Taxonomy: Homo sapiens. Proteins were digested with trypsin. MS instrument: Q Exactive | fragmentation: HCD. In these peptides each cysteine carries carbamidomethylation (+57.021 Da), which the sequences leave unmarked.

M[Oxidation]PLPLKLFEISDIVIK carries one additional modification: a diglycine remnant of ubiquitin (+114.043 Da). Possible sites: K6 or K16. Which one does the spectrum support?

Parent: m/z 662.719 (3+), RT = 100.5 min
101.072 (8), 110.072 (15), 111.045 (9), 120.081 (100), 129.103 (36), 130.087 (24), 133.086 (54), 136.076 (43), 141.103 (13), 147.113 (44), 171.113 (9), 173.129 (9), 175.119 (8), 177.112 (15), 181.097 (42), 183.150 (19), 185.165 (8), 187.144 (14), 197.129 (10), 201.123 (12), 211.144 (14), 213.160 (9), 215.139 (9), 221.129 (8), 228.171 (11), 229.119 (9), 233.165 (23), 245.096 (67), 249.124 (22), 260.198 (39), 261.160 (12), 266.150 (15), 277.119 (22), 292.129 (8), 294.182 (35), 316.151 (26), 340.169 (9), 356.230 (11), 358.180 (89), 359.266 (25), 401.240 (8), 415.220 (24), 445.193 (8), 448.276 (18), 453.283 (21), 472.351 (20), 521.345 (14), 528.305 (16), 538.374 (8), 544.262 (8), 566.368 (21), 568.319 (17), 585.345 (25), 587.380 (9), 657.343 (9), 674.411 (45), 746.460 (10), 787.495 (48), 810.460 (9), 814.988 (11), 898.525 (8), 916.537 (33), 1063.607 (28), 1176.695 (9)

When tested against y1 at 147.113, y6 at 674.411 and y7 at 787.495, the placement at K6 holds and the placement at K16 does not. M[Oxidation]PLPLK[GG]LFEISDIVIK, with K6 as the site.

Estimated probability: 99%
Matched peaks:
F immonium	120.08
y1-H2O	129.10
y1-NH3	130.09
y1	147.11
int(IS-CO)	173.13
b2-CH4SO	181.10
int(PL-CO)	183.15
int(IV-CO)	185.17
int(IS)	201.12
int(PL)	211.14
int(IV)	213.16
int(DI)	229.12
int(LF-CO)	233.17
b2	245.10
int(FE-CO)	249.12
y2	260.20
int(LF)	261.16
int(FE)	277.12
b3-CH4SO	294.18
int(ISD)	316.15
b3-H2O	340.17
int(LK[GG])	356.23
b3	358.18
y3	359.27
int(SDIV)	415.22
int(EISD)	445.19
int(PLK[GG])	453.28
y4	472.35
int(LPLK[GG])	566.37
b5	568.32
y5	587.38
y6	674.41
b6-CH4SO	746.46
y7	787.50
b6	810.46
y13++	814.99
y8-H2O	898.53
y8	916.54
y9	1063.61
y10	1176.70